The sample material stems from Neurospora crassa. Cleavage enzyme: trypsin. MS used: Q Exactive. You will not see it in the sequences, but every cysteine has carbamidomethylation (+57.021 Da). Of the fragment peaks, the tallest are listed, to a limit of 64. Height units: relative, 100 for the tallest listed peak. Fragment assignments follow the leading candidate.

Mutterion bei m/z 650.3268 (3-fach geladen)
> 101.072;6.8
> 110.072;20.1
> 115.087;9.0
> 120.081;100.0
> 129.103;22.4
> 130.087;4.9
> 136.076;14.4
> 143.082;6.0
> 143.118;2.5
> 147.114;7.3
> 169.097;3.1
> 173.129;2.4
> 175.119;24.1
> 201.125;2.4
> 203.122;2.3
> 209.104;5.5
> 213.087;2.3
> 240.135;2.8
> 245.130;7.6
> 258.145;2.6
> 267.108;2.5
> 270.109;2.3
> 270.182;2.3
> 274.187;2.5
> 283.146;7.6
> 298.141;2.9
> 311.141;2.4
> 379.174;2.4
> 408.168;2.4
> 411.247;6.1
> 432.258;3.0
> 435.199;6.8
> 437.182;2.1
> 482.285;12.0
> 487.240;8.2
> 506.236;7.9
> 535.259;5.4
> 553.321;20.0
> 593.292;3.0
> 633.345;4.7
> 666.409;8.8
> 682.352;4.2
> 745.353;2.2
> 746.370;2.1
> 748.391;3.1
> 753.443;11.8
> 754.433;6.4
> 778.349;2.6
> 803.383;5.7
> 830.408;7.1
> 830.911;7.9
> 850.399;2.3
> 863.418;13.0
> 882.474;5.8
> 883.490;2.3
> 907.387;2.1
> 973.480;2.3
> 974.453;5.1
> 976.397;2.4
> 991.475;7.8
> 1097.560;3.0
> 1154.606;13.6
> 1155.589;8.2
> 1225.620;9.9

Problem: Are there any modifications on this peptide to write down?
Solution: No, none to report.

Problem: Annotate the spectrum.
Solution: F immonium at 120.081, y1 at 175.119, H immonium at 110.072, y5 at 553.321, y11 at 1154.606, y4 at 482.285, y7 at 753.443, y12 at 1225.620, a2 at 115.087, y6 at 666.409, PAEHA internal at 506.236, y16^2+ M+1 at 830.911, FP internal at 245.130, y16^2+ at 830.408, PAEH internal at 435.199, Q immonium at 101.072, y3 at 411.247, b2 at 143.082, y8 at 882.474, HA internal at 209.104, PA internal at 169.097, y10 at 1097.560, PAE internal at 298.141, EH internal at 267.108, y2 at 274.187, SL internal at 201.125, SL-28 internal at 173.129, y14^2+ at 746.370

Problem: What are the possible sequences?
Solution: AAFPAEHAGSQESLAAHVR, 0.99

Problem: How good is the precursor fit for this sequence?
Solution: Expected m/z 650.3257; deviation +1.8 ppm.

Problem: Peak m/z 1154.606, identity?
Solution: The ion y11 gives the peak at m/z 1154.606; it corresponds to the last 11 residues (GSQESLAAHVR), charge 1+.